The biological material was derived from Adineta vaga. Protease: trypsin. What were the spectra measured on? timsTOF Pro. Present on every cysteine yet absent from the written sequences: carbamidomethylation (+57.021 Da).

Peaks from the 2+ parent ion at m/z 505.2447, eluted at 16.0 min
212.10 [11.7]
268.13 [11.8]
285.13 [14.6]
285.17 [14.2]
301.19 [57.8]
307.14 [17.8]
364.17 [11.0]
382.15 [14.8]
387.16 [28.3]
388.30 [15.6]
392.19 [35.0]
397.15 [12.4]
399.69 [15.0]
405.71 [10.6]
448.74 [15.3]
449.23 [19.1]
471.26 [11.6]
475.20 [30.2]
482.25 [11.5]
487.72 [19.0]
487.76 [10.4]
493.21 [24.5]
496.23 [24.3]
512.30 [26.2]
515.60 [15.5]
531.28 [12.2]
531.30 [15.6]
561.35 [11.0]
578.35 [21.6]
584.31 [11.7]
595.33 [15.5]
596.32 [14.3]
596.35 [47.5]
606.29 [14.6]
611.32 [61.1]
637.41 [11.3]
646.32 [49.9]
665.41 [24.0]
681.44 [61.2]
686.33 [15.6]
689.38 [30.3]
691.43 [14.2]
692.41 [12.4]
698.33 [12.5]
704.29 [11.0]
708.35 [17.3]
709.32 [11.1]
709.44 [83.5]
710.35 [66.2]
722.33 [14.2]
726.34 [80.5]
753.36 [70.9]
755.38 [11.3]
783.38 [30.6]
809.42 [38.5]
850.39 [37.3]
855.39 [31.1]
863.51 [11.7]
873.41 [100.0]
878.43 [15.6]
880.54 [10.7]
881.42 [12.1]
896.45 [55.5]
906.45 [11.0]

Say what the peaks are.
307.14: y2, 364.17: y3, 493.21: y4, 606.29: y5, 753.36: y6, 881.42: y7, 646.32: b5, 475.20: y4-H2O, 387.16: b3-NH3, 496.23: p-H2O++

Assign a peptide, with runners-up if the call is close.
QQFIEGCK
Est. probability: 99%
Close rivals: n/a

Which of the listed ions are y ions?
y2, y3, y4, y5, y6 and y7.